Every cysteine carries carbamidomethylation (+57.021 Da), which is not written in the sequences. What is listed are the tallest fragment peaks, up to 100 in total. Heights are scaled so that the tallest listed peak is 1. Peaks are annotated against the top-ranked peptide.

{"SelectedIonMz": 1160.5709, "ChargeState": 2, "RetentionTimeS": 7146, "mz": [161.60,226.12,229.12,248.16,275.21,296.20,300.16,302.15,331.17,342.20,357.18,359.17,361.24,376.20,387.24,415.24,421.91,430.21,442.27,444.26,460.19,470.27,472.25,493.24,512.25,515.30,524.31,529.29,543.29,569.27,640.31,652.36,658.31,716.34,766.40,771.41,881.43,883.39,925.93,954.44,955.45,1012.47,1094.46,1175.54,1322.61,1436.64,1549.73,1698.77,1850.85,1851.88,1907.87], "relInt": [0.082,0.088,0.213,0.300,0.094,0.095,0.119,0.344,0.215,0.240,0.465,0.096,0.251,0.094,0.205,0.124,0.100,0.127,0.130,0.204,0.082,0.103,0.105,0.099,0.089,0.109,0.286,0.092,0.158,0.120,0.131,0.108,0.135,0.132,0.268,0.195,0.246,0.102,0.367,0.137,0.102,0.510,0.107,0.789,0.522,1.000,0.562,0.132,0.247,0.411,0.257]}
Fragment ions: 226.12 [internal AGP]; 229.12 [b2]; 248.16 [y2]; 300.16 [internal DIA]; 302.15 [internal PGF]; 342.20 [b3]; 357.18 [internal DIAG]; 359.17 [internal GPGF]; 361.24 [y3]; 442.27 [a5]; 470.27 [b5]; 524.31 [y4]; 652.36 [y5]; 766.40 [y6]; 771.41 [b8]; 881.43 [y7]; 925.93 [y15^2]; 954.44 [y16^2]; 1012.47 [y8]; 1175.54 [y9]; 1322.61 [y10]; 1436.64 [y11]; 1549.73 [y12]; 1850.85 [y15]; 1907.87 [y16]
Candidates, best first:
* LDIAGPGFINFYMDNQYLTK 99%
Modified residues: none
Calculated mass: 2319.1246 Da
Protein: Arginine--tRNA ligase (argS, A0ABN3ZG68)
Protein positions: 83-102
Taxon: Bacillus atrophaeus
Observed mass: 2319.127 Da
Order taken from the database: L1-D2, P6-F8, T19-K20

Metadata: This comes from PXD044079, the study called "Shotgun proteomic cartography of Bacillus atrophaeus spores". The biological material was derived from Bacillus atrophaeus ATCC 9372. Sample details: strain: ATCC 9372; material: spores; extract: SDS-PAGE single band, trypsin digest. Digestion was done with trypsin. Measurements were performed with Q Exactive HF as the instrument.